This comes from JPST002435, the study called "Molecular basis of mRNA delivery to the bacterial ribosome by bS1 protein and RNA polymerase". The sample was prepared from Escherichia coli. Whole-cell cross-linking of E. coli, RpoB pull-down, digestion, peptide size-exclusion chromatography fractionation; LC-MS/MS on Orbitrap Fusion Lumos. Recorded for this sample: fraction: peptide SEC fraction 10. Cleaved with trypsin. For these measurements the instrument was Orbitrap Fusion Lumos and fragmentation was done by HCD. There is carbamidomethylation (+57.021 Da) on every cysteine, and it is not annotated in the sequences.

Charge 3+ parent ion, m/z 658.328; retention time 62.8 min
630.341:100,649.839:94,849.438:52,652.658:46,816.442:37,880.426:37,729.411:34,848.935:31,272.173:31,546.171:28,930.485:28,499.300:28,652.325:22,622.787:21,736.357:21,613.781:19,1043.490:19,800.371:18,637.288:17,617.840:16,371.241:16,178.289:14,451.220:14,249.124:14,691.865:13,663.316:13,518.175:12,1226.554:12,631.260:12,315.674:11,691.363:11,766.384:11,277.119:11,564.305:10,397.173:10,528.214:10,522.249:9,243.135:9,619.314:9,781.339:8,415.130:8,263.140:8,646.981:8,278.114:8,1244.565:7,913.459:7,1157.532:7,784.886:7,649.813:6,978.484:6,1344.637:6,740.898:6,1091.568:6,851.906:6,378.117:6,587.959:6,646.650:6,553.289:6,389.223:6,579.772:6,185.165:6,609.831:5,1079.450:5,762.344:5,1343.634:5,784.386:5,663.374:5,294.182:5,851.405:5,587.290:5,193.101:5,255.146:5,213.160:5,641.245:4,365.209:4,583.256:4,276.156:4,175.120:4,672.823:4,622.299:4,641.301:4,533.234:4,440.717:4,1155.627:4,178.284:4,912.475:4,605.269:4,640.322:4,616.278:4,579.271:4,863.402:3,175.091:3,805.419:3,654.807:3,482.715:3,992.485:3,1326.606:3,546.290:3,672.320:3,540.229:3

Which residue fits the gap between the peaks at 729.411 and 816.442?
A residue mass of 87.032, that of serine (S), matches the observed gap of 87.031.

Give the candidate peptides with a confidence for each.
KLM(ox)TEFNYNSVMQVPR
Confidence in the match: 99%

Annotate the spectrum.
175.120 [y(1)] | 249.124 [int(EF-CO)] | 255.146 [y(2)-NH3] | 272.173 [y(2)] | 277.119 [int(EF)] | 278.114 [int(NY)] | 315.674 [y(5)++] | 365.209 [y(6)++] | 371.241 [y(3)] | 389.223 [b(3)] | 440.717 [b(7)++] | 499.300 [y(4)] | 522.249 [b(8)++] | 579.271 [b(9)++] | 613.781 [b(10)-H2O++] | 619.314 [b(5)] | 622.787 [b(10)++] | 630.341 [y(5)] | 652.325 [parent-H2O+++] | 652.658 [parent-NH3+++] | 663.316 [b(11)-H2O++] | 672.320 [b(11)++] | 672.823 [b(11)++ 13C] | 729.411 [y(6)] | 766.384 [b(6)] | 816.442 [y(7)] | 851.405 [b(14)++] | 851.906 [b(14)++ 13C] | 863.402 [b(7)-NH3] | 880.426 [b(7)] | 912.475 [y(8)-H2O] | 913.459 [y(8)-NH3] | 930.485 [y(8)] | 1043.490 [b(8)] | 1157.532 [b(9)] | 1226.554 [b(10)-H2O] | 1244.565 [b(10)] | 1326.606 [b(11)-NH3] | 1343.634 [b(11)] | 1344.637 [b(11) 13C]

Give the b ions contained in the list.
b3, b5, b6, b7, b8, b9, b10, b11 and b14.

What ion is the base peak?
m/z 630.341 represents y(5), namely the last 5 residues (MQVPR), charge 1+.

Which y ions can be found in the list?
y1, y2, y3, y4, y5, y6, y7 and y8.